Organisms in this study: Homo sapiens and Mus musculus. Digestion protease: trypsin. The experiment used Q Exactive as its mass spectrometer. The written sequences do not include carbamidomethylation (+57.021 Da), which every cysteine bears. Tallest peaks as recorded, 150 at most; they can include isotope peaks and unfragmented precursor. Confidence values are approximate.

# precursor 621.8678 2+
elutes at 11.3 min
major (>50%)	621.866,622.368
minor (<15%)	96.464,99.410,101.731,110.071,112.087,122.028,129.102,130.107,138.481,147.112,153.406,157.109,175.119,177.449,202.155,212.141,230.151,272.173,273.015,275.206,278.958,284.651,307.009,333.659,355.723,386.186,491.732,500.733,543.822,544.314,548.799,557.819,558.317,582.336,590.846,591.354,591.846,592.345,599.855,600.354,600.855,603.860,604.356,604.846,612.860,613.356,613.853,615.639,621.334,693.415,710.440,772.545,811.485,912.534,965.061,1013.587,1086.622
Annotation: 175.119 y1+ | 272.173 y2+ | 710.440 y6+ | 355.723 y6++ | 811.485 y7+ | 912.534 y8+ | 1013.587 y9+ | 557.819 y10++ | 230.151 b2+ | 157.109 y1-H2O+ | 693.415 y6-NH3+ | 212.141 b2-H2O+ | 202.155 a2+ | 612.860 prec-H2O++ | 613.356 prec-NH3++ | 621.866 prec++ | 112.087 imm R-NH3 | 558.317 y10++ iso1 | 613.853 prec-NH3++ iso1 | 622.368 prec++ iso1
Best candidate: KTTTTPGRKPR (99%)
Matched intensity: 83%
Protein's organism: Homo sapiens
Precursor neutral mass: 1241.721 Da
Order not fixed by the main ion series: P6-K9